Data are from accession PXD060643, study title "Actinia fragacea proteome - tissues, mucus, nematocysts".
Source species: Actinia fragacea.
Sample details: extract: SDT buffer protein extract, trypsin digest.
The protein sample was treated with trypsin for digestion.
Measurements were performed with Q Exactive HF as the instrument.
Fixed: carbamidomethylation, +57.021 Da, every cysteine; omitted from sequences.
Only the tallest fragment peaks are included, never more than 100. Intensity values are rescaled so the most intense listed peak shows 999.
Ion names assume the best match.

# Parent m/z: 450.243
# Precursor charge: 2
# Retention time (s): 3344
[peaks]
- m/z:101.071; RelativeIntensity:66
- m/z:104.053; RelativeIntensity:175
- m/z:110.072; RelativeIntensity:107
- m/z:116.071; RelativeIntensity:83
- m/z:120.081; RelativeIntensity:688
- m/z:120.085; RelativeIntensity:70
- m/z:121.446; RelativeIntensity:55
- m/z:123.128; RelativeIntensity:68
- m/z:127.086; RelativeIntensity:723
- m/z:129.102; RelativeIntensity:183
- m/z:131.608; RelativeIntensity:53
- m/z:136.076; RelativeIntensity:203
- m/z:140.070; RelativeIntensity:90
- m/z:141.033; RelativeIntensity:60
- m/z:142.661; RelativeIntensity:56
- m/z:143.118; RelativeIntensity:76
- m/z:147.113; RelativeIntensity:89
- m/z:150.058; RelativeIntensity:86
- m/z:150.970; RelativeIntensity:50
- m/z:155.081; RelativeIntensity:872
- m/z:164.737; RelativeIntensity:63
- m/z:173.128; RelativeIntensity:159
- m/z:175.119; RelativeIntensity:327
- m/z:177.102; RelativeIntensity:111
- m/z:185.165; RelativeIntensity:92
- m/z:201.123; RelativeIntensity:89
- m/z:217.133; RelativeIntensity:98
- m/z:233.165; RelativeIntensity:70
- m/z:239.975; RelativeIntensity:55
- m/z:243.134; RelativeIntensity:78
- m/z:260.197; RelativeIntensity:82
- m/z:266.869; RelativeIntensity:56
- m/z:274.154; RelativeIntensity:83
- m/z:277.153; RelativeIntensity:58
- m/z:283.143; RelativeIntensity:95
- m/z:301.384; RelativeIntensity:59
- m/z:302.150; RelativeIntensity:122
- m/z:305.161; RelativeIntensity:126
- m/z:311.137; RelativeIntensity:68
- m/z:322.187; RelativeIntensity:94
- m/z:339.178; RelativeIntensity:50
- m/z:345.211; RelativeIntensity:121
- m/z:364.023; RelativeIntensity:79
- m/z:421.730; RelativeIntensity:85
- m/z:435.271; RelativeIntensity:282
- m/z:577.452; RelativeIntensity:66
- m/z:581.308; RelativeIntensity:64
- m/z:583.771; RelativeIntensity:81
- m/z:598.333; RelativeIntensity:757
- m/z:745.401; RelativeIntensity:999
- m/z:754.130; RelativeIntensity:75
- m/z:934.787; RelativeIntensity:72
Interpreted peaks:
175.119 → y(1)
322.187 → y(2)
435.271 → y(3)
598.333 → y(4)
745.401 → y(5)
421.730 → y(6)^2
155.081 → b(2)
302.150 → b(3)
305.161 → y(2)-17
581.308 → y(4)-17
127.086 → a(2)
274.154 → a(3)
277.153 → int. YL
283.143 → int. FY-28
311.137 → int. FY
120.081 → imm. F
136.076 → imm. Y
Suggested sequence: GPFYLFR
Confidence in the match: confident
Next best: none
PTMs: none
Chemical formula: C46H62N10O9
Theoretical neutral mass: 898.4701 Da
Bonds covered: 6 of 6
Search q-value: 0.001
Source protein: Fibronectin type III domain-containing protein-like (LOC116286544, A0A6P8GZP3)
Residues whose order the peaks leave open: none